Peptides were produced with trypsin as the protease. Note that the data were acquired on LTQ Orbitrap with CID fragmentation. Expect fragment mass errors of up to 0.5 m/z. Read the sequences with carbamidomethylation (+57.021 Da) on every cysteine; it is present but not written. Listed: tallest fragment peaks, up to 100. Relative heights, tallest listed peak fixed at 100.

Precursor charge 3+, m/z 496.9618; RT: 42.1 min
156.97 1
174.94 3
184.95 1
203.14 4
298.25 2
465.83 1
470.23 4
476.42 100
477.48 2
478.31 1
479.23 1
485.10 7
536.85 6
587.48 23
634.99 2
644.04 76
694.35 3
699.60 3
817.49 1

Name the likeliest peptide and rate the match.
TTLTAAITSVLNKR
Estimated confidence: very high, 99%

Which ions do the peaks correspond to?
y7 817.49 | y11²⁺ 587.48 | y12²⁺ 644.04 | y13²⁺ 694.35 | b2 203.14 | y6-NH3 699.60 | y12-H2O²⁺ 634.99 | b5-H2O 470.23

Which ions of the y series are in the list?
y7, y11, y12 and y13.

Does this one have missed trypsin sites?
Missed cleavage count: 1; located after K13.

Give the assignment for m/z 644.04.
That's y12²⁺ at m/z 644.04, in other words the last 12 residues (LTAAITSVLNKR), charge 2+.

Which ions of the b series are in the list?
b2.